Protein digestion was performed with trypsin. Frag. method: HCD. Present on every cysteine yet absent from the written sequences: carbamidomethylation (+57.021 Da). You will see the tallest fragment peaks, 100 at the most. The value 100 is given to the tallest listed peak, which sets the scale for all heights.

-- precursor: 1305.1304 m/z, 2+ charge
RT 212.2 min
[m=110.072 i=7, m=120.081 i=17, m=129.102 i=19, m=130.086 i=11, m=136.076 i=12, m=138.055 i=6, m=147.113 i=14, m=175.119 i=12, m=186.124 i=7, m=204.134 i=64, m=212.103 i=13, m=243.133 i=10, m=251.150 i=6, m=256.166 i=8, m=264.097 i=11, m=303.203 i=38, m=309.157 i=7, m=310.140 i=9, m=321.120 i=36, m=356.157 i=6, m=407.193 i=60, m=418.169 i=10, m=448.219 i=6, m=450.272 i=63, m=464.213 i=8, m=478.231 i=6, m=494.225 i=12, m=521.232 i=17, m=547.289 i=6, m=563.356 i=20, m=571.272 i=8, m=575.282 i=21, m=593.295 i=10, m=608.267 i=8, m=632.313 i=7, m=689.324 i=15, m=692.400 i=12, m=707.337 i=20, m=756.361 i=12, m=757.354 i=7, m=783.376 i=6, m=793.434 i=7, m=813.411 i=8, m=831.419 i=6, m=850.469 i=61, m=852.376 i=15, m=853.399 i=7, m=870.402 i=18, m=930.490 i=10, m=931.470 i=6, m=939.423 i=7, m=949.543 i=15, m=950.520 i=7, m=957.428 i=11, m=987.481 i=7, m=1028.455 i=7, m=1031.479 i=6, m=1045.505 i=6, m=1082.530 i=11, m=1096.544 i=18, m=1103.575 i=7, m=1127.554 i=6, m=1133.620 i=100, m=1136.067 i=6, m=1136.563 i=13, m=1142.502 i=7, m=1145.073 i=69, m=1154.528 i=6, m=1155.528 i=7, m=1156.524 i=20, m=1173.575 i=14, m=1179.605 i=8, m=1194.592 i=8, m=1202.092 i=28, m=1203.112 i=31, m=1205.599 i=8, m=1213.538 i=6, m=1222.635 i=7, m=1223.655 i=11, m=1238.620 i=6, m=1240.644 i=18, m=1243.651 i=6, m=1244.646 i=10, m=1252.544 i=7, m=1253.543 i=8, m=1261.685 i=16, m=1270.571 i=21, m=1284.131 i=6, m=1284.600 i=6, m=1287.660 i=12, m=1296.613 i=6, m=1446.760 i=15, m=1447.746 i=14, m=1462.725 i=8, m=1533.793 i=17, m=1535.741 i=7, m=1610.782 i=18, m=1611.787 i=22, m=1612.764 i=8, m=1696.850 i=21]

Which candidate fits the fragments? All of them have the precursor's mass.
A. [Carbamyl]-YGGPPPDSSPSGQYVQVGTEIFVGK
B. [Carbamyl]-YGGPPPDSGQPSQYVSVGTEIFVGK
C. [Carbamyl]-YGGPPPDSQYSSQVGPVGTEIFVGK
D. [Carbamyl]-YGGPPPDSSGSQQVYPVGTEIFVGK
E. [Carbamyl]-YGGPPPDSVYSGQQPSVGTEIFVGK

Chosen: E ([Carbamyl]-YGGPPPDSVYSGQQPSVGTEIFVGK).

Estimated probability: 0.99
Identified fragments:
mz,ion
1133.620,y11+
1145.073,y22++
204.134,y2+
450.272,y4+
850.469,y8+
407.193,int PPPD
303.203,y3+
321.120,b3+
1202.092,y24++
1696.850,y16+
563.356,y5+
129.102,y1-H2O+
1096.544,y21++
1533.793,y15+
120.081,imm F
1261.685,y12+
949.543,y9+
1446.760,y14+
1173.575,y23++
147.113,y1+
1136.563,y22-NH3++
212.103,int GGP
692.400,y6+
136.076,imm Y
494.225,int PPPDS
130.086,y1-NH3+
264.097,b2+
243.133,int EI
593.295,int PPPDSV
1244.646,y12-NH3+
418.169,b4+
310.140,int PPD
571.272,int PSVGTE
793.434,y7+
186.124,y2-H2O+
309.157,int GGPP
1243.651,y12-H2O+
1136.067,y22-H2O++
1296.613,parent-NH3++